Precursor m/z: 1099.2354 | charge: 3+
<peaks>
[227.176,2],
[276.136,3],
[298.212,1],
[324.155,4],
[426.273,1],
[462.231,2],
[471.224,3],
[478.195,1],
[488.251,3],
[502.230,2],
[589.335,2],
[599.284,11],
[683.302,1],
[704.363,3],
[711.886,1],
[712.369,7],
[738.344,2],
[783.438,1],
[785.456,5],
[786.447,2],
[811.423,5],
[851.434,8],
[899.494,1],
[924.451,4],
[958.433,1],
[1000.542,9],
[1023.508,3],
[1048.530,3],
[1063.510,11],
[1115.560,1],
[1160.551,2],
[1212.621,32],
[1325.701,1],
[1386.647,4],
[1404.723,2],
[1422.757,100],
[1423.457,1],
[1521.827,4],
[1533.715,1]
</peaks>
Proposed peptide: ILAQYDFPDPPEFQLVPLPDTNPLLTGER
Confidence in the match: 0.99
Runners-up: none
Explained intensity: 89%
Backbone bonds with an ion: 19 of 28
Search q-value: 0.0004
Protein: Sulfite oxidase (BJF96_g10197, A0A2J8CWI5)
Position in protein: 46-74
Neutral mass: 3294.684 Da
Order not shown by the fragments: P8-D9, P11-E12, Q14-L15, P23-L25, T26-R29
What each peak is:
b2: 227.176
int. FQ: 276.136
b3: 298.212
int. PPE: 324.155
b4: 426.273
y4: 462.231
int. PPEF: 471.224
int. AQYD: 478.195
int. PEFQ: 502.230
b5: 589.335
int. PPEFQ: 599.284
int. PDPPEF: 683.302
b6: 704.363
y13(2+): 711.886
int. PPEFQL: 712.369
y7: 785.456
b7: 851.434
y8: 899.494
y9: 1000.542
b9: 1063.510
y10: 1115.560
b10: 1160.551
y11: 1212.621
y12: 1325.701
b12: 1386.647
y13: 1422.757
y14: 1521.827
b13: 1533.715

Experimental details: The material is from Verticillium dahliae JR2. Sample conditions: strain: JR2; material: mycelium; medium: potato dextrose medium; time: 72 h growth; extract: GFP-Trap affinity pull-down. The peptides result from digestion with trypsin. Analysis was carried out on Q Exactive HF. Fragment m/z values are singly charged equivalents where a charge could be assigned, and as recorded otherwise.